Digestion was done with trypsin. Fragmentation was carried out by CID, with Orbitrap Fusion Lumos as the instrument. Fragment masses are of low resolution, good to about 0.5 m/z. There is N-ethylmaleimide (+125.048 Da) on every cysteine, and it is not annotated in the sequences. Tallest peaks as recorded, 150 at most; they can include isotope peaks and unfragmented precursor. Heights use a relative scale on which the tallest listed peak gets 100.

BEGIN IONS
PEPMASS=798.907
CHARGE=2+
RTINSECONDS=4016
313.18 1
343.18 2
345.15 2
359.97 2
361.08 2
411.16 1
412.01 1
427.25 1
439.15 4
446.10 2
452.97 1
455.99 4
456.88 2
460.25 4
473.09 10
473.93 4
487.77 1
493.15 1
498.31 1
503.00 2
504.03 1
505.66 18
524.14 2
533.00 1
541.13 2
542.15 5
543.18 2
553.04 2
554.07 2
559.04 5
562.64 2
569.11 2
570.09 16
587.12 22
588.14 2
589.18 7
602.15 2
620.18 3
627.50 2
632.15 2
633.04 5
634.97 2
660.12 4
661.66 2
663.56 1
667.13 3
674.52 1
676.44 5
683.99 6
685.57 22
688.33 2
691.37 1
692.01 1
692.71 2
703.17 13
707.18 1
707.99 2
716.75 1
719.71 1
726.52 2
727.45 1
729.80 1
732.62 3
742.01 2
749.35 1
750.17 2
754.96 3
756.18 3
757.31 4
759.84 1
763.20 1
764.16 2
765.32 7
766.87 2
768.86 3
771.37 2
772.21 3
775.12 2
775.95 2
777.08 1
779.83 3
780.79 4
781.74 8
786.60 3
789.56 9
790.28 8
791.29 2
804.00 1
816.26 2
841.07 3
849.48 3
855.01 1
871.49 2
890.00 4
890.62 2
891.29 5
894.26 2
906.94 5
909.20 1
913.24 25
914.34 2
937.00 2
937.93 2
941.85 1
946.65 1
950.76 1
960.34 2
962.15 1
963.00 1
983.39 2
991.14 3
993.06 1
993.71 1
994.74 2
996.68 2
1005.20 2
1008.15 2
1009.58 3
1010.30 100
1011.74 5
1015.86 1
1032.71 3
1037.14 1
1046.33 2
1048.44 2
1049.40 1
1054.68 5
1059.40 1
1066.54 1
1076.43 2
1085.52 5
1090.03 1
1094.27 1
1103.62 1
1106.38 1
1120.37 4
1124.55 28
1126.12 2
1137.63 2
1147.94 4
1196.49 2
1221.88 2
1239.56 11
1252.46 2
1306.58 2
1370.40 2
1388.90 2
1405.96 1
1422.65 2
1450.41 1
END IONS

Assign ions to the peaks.
460.25 y4, 473.09 b4, 505.66 y9 2+, 559.04 a5, 570.09 b5-NH3, 587.12 b5, 588.14 b5 M+1, 589.18 y5, 620.18 y11 2+, 667.13 b6-NH3, 685.57 y12 2+, 703.17 y6, 789.56 precursor-H2O 2+, 913.24 y8, 914.34 y8 M+1, 1010.30 y9, 1120.37 b10-NH3, 1124.55 y10, 1239.56 y11, 1252.46 b11, 1370.40 y12

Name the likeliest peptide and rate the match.
LLMDNPPLNEDAVR
Estimated probability: 99%

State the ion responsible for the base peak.
Peak at m/z 1010.30, assigned y9: the last 9 residues (PPLNEDAVR), charge 1+.